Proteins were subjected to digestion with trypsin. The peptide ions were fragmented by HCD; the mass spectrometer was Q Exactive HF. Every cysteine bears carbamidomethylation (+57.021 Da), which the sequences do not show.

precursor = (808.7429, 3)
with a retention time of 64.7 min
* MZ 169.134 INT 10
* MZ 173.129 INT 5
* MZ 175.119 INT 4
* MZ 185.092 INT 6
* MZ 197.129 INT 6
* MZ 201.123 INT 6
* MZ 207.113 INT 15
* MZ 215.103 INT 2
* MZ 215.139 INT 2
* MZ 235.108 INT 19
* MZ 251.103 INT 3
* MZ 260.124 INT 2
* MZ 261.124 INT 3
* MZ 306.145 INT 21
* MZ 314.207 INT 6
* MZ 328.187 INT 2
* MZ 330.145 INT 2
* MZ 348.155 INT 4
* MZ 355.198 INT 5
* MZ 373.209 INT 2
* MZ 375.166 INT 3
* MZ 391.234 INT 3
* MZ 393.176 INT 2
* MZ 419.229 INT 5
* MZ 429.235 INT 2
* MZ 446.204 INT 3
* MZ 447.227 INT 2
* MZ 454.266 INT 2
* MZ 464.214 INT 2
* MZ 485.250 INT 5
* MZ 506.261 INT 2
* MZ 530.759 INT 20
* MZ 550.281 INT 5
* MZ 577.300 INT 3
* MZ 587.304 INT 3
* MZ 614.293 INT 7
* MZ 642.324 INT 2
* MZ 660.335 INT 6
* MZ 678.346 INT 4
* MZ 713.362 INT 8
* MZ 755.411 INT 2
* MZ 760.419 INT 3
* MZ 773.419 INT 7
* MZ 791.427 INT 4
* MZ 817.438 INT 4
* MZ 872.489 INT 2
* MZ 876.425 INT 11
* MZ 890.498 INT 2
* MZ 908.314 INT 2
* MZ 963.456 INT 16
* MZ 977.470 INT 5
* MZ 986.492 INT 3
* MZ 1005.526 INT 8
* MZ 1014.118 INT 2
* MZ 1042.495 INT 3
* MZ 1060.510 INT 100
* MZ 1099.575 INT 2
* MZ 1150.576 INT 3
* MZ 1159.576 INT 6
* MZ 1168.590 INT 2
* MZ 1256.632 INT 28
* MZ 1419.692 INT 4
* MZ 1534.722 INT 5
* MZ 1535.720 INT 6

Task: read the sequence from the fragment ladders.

Precursor m/z 808.7429 at 3+ works out to 2423.207 Da neutral mass.

y ions in order from the C-terminus, measured from water plus a proton (19.018):
y1 175.119: +156.101 = R
y3 485.250: +310.131 = maybe F + Y; order not shown
y4 614.293: +129.043 = E
y5 713.362: +99.069 = V
y6 876.425: +163.063 = Y
y7 963.456: +87.031 = S
y8 1060.510: +97.054 = P
y9 1159.576: +99.066 = V
y10 1256.632: +97.056 = P
y11 1419.692: +163.060 = Y
y12 1534.722: +115.030 = D
The gap from the last y ion to the whole peptide (MH+) is 889.49, which corresponds to residues left unassigned

b ladder, read from the N-terminal end, beginning with a proton (1.007):
b2 235.108: +234.101 = maybe A + Y, or F + S, or H + P; order not shown
b3 306.145: +71.037 = A
b4 419.229: +113.084 = L/I
b5 506.261: +87.032 = S
b6 577.300: +71.039 = A
b7 678.346: +101.046 = T
b8 791.427: +113.081 = L/I
b9 890.498: +99.071 = V
b10 1005.526: +115.028 = D
b11 1168.590: +163.064 = Y

So far the sequence reads [234.101 Da]ALSATLVDYPVPSYVE[310.131 Da]R, with masses in place of the unread parts. Each L may be isoleucine.

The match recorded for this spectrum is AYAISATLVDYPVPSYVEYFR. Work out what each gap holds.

234.101: AY, 234.100 by calculation
310.131: YF, 310.132 by calculation
The whole peptide comes to 2423.205 Da, against 2423.207 measured.

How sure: 99%
Matched peaks:
169.134	int. PV-CO
173.129	int. IS-CO
175.119	y1
185.092	int. PS
197.129	int. PV
201.123	int. IS
207.113	a2
215.103	int. VD
215.139	int. TL
235.108	b2
251.103	int. SY
260.124	int. SAT
261.124	int. YP
306.145	b3
314.207	int. TLV
328.187	int. LVD
330.145	int. PSY-H2O
348.155	int. PSY
373.209	int. ISAT
391.234	a4
419.229	b4
429.235	int. TLVD
447.227	int. VPSY
485.250	y3
506.261	b5
530.759	y8++
577.300	b6
614.293	y4
660.335	b7-H2O
678.346	b7
713.362	y5
773.419	b8-H2O
791.427	b8
872.489	b9-H2O
876.425	y6
890.498	b9
963.456	y7
1005.526	b10
1042.495	y8-H2O
1060.510	y8
1150.576	b11-H2O
1159.576	y9
1168.590	b11
1256.632	y10
1419.692	y11
1534.722	y12
1535.720	y12 iso1